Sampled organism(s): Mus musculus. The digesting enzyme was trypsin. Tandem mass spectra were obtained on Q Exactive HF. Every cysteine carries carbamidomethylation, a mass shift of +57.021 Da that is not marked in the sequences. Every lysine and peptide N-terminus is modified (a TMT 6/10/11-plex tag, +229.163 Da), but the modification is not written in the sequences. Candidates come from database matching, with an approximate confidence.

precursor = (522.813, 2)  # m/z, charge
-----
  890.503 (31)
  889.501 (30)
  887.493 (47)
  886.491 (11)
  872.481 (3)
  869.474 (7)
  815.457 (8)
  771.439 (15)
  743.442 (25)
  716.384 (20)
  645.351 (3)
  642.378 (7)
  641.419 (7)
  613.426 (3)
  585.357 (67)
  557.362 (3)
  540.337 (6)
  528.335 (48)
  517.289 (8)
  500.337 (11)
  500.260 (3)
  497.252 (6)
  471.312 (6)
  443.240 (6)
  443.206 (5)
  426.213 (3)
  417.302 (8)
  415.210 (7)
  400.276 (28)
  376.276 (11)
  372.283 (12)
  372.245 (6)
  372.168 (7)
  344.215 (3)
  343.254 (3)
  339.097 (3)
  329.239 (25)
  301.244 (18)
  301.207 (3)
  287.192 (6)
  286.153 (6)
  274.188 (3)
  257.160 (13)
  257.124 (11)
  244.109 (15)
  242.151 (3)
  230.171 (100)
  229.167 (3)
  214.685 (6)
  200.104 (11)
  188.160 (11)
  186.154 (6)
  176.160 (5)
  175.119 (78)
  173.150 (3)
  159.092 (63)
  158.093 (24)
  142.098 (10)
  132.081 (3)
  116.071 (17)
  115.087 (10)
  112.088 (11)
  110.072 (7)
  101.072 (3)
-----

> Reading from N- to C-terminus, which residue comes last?
R, arginine.

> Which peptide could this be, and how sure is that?
VAQGWVR [0.99]

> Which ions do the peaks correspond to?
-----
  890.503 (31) unknown
  889.501 (30) unknown
  887.493 (47) unknown
  886.491 (11) unknown
  872.481 (3) unknown
  869.474 (7) unknown
  815.457 (8) unknown
  771.439 (15) b5
  743.442 (25) a5
  716.384 (20) y6
  645.351 (3) y5
  642.378 (7) unknown
  641.419 (7) unknown
  613.426 (3) unknown
  585.357 (67) b4
  557.362 (3) a4
  540.337 (6) unknown
  528.335 (48) b3
  517.289 (8) y4
  500.337 (11) a3
  500.260 (3) y4-NH3
  497.252 (6) unknown
  471.312 (6) unknown
  443.240 (6) y3-NH3
  443.206 (5) internal-AQGW
  426.213 (3) unknown
  417.302 (8) unknown
  415.210 (7) unknown
  400.276 (28) b2
  376.276 (11) unknown
  372.283 (12) a2
  372.245 (6) unknown
  372.168 (7) internal-QGW
  344.215 (3) unknown
  343.254 (3) unknown
  339.097 (3) unknown
  329.239 (25) b1
  301.244 (18) a1
  301.207 (3) unknown
  287.192 (6) unknown
  286.153 (6) internal-WV
  274.188 (3) y2
  257.160 (13) y2-NH3
  257.124 (11) internal-AQG
  244.109 (15) internal-GW
  242.151 (3) unknown
  230.171 (100) whole tag
  229.167 (3) unknown
  214.685 (6) unknown
  200.104 (11) internal-AQ
  188.160 (11) unknown
  186.154 (6) unknown
  176.160 (5) unknown
  175.119 (78) y1
  173.150 (3) unknown
  159.092 (63) imm W
  158.093 (24) y1-NH3
  142.098 (10) unknown
  132.081 (3) unknown
  116.071 (17) unknown
  115.087 (10) unknown
  112.088 (11) imm R-NH3
  110.072 (7) unknown
  101.072 (3) imm Q
-----

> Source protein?
Myozenin-3 (Myoz3, Q8R4E4), residues 231 to 237.

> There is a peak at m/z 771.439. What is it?
Identity of m/z 771.439: b5 - the first 5 residues (VAQGW), charge 1+.

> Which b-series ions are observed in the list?
b1, b2, b3, b4 and b5.